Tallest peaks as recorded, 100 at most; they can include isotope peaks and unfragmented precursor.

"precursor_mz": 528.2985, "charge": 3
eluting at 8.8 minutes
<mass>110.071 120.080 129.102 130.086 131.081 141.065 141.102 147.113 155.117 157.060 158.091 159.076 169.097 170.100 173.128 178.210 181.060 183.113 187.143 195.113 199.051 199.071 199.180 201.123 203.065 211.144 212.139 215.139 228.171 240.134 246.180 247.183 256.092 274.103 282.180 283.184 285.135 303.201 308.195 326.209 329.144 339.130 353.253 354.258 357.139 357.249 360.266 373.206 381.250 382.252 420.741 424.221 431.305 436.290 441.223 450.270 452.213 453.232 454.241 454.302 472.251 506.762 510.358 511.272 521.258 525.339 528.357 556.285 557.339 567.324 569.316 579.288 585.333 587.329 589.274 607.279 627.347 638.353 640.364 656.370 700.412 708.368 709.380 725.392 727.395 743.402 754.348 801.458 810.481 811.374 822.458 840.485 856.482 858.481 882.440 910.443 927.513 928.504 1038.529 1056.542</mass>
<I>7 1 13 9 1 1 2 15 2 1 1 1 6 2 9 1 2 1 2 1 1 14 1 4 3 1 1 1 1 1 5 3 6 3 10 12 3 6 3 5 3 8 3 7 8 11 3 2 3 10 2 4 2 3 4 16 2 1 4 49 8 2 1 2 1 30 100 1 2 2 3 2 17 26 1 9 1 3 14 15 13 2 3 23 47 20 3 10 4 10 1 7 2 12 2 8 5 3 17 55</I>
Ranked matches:
  KQAGSLASLSDAPPLK, confident
Mods: none | Elemental formula: C69H119N19O23 | Calculated monoisotopic mass: 1581.8726 Da | Precursor error: +0.7 ppm | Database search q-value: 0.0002 | Observed mass: 1581.874 Da | Order not shown by the fragments: K1-S5, P14-L15
Labelled peaks: [(120.080, "b2-H2O(2+)"), (129.102, "y1-H2O"), (130.086, "y1-NH3"), (131.081, "int AS-CO"), (141.065, "int AS-H2O"), (141.102, "int AP-CO"), (147.113, "y1"), (159.076, "int AS"), (169.097, "int AP"), (170.100, "int AP+i"), (173.128, "int SL-CO"), (183.113, "int SL-H2O"), (195.113, "int PP"), (201.123, "int SL"), (203.065, "int SD"), (211.144, "int PL"), (240.134, "b2-NH3"), (256.092, "int SDA-H2O"), (274.103, "int SDA"), (308.195, "int PPL"), (357.249, "y3"), (420.741, "y8(2+)"), (436.290, "y4-H2O"), (454.241, "b5-H2O"), (454.302, "y4"), (472.251, "b5"), (521.258, "b11-NH3(2+)"), (525.339, "y5"), (556.285, "b12-H2O(2+)"), (557.339, "a6"), (567.324, "b6-H2O"), (585.333, "b6"), (638.353, "b7-H2O"), (640.364, "y6"), (656.370, "b7"), (709.380, "y7-H2O"), (725.392, "b8-H2O"), (727.395, "y7"), (743.402, "b8"), (840.485, "y8"), (856.482, "b9"), (927.513, "y9")]

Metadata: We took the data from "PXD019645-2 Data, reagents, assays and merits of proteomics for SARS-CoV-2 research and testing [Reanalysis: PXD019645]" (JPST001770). Protein digestion was performed with trypsin. For these measurements the instrument was Orbitrap Fusion Lumos.